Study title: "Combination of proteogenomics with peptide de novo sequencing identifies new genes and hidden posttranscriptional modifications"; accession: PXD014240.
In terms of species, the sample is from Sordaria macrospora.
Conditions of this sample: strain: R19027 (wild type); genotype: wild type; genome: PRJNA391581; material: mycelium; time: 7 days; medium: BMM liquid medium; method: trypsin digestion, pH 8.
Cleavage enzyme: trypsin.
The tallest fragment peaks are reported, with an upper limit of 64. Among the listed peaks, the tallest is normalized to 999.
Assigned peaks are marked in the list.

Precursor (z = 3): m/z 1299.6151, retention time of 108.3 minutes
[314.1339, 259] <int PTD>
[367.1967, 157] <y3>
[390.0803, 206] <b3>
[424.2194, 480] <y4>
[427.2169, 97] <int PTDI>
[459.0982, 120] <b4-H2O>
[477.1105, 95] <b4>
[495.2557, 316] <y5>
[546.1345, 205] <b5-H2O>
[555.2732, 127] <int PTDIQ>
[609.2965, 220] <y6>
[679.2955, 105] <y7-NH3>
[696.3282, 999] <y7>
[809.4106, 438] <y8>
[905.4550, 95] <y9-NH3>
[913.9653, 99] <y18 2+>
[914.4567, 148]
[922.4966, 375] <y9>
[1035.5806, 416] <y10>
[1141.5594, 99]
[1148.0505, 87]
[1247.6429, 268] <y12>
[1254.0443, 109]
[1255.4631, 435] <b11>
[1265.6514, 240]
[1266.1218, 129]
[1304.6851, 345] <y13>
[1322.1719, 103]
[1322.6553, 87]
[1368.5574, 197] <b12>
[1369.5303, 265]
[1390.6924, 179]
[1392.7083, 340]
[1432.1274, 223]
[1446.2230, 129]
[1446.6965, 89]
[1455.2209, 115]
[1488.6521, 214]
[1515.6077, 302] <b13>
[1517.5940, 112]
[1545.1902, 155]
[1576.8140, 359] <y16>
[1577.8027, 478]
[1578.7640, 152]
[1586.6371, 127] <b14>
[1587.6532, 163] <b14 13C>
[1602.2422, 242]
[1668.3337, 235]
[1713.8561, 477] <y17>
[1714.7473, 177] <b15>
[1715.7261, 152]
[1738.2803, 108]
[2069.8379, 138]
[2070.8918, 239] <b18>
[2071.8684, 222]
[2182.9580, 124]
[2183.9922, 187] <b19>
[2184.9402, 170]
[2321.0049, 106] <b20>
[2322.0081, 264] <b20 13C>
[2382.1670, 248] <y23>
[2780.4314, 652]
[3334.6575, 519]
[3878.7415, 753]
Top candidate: C[Pyro-carbamidomethyl]DMSSPTDIQHLFAQLQDLHGQSGPDILISNAGYGK
Conf.: likely
Observed mass: 3895.823 Da